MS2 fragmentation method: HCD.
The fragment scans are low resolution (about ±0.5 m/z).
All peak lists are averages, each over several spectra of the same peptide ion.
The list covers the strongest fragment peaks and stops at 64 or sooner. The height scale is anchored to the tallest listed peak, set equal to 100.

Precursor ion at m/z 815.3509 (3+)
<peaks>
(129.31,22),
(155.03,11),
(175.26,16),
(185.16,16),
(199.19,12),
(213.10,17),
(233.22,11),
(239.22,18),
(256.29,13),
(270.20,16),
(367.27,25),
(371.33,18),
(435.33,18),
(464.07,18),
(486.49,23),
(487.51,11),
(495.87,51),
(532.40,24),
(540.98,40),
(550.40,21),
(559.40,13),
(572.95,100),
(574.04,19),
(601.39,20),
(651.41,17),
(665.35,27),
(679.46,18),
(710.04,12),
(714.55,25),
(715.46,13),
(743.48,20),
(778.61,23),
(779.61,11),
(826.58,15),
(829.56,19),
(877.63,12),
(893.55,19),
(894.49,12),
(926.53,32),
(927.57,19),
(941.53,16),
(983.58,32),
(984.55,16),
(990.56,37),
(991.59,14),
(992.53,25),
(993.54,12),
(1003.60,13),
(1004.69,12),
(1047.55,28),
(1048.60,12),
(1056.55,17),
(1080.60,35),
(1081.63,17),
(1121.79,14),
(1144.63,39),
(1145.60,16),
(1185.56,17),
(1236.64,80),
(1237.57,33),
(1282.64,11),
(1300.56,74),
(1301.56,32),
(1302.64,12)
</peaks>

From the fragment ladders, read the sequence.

Converting the precursor at m/z 815.3509 (3+) to neutral mass gives 2443.031 Da.

y fragments, read from the C-terminus, starting with one water and one proton (19.018):
y1 175.26: +156.24 = R
y3 435.33: +260.07 = a gap that fits E + M, or F + L/I, or L/I + M(+15.99), or P + Y (order open)
y4 550.40: +115.07 = D
y5 665.35: +114.95 = D
y6 778.61: +113.26 = L/I
y7 893.55: +114.94 = D
y8 990.56: +97.01 = P
y9 1047.55: +56.99 = G
y10 1144.63: +97.08 = P
Last y -> MH+ (whole peptide): 1299.41 = residues not identified by this step

b series, N-terminal residue first, counted from a proton (1.007):
b2 256.29: +255.28 = a gap that fits R + V (order open)
b4 532.40: +276.11 = a gap that fits E + F, or E + M(+15.99), or L/I + Y (order open)
b5 679.46: +147.06 = F
b6 826.58: +147.12 = possibly F, or M(+15.99)
b7 941.53: +114.95 = D
b8 1056.55: +115.02 = D
b9 1185.56: +129.01 = E
b10 1300.56: +115.00 = D

The steps fix [255.28][276.11]F[147.12]DDEDPGPDLDD[260.07]R, where a mass stands for residues that they leave open. L = Leu or Ile.

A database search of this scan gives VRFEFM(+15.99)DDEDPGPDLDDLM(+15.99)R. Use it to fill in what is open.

The gap of 255.28 is VR, calculated 255.170.
The gap of 276.11 is FE, calculated 276.111.
The gap of 147.12 is M(+15.99), calculated 147.035.
The gap of 260.07 is LM(+15.99), calculated 260.119.
Peptide mass: 2443.031 Da (calculated).

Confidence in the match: 99%
What each peak is:
y10++	572.95
b10	1300.56
y8++	495.87
y10	1144.63
y8	990.56
b10 M+1	1301.56
y9	1047.55
y5	665.35
b4	532.40
y6	778.61
y4	550.40
y13-H2O++	743.48
y7	893.55
b2-NH3	239.22
b5	679.46
y3	435.33
b9	1185.56
b8	1056.55
y10 M+1	1145.60
y1	175.26
b7	941.53
b6	826.58
y8 M+1	991.59
b2	256.29
y9 M+1	1048.60
y7 M+1	894.49
y6 M+1	779.61
b10-H2O	1282.64